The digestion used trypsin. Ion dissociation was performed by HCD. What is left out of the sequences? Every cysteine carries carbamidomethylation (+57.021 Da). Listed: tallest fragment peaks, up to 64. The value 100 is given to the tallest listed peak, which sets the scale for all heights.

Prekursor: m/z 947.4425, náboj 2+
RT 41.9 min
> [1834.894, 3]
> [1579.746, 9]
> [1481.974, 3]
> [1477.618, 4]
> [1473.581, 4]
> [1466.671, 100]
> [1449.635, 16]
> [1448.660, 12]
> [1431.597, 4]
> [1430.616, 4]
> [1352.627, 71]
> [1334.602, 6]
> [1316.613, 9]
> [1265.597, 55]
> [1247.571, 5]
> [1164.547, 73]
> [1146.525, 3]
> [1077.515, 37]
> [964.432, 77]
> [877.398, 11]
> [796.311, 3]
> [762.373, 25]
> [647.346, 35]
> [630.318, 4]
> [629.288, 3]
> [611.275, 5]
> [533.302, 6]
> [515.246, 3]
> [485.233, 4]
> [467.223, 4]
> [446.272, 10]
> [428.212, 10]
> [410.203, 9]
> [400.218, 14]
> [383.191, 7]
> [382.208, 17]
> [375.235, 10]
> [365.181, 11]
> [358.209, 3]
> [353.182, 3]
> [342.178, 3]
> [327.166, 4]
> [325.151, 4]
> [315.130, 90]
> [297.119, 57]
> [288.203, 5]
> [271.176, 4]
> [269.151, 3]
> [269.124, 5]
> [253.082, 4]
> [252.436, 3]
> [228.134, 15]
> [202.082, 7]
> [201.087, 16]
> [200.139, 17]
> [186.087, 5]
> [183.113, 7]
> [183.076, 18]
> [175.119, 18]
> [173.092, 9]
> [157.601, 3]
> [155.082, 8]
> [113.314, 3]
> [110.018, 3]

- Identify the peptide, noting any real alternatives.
  EANINSTSISDDNSASLR
Probability correct: 99%

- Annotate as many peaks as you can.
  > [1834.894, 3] ?
> [1579.746, 9] y15
> [1481.974, 3] ?
> [1477.618, 4] ?
> [1473.581, 4] ?
> [1466.671, 100] y14
> [1449.635, 16] y14-17
> [1448.660, 12] y14-18
> [1431.597, 4] b14-17
> [1430.616, 4] ?
> [1352.627, 71] y13
> [1334.602, 6] ?
> [1316.613, 9] ?
> [1265.597, 55] y12
> [1247.571, 5] ?
> [1164.547, 73] y11
> [1146.525, 3] ?
> [1077.515, 37] y10
> [964.432, 77] y9
> [877.398, 11] y8
> [796.311, 3] ?
> [762.373, 25] y7
> [647.346, 35] y6
> [630.318, 4] y6-17
> [629.288, 3] b6
> [611.275, 5] b6-18
> [533.302, 6] y5
> [515.246, 3] ?
> [485.233, 4] ?
> [467.223, 4] ?
> [446.272, 10] y4
> [428.212, 10] b4
> [410.203, 9] b4-18
> [400.218, 14] a4
> [383.191, 7] ?
> [382.208, 17] ?
> [375.235, 10] y3
> [365.181, 11] ?
> [358.209, 3] y3-17
> [353.182, 3] ?
> [342.178, 3] internal-NIN
> [327.166, 4] ?
> [325.151, 4] ?
> [315.130, 90] b3
> [297.119, 57] b3-18
> [288.203, 5] y2
> [271.176, 4] y2-17
> [269.151, 3] ?
> [269.124, 5] ?
> [253.082, 4] ?
> [252.436, 3] ?
> [228.134, 15] internal-NI
> [202.082, 7] internal-NS
> [201.087, 16] b2
> [200.139, 17] internal-NI-28
> [186.087, 5] internal-AN
> [183.113, 7] ?
> [183.076, 18] b2-18
> [175.119, 18] y1
> [173.092, 9] a2
> [157.601, 3] ?
> [155.082, 8] ?
> [113.314, 3] ?
> [110.018, 3] ?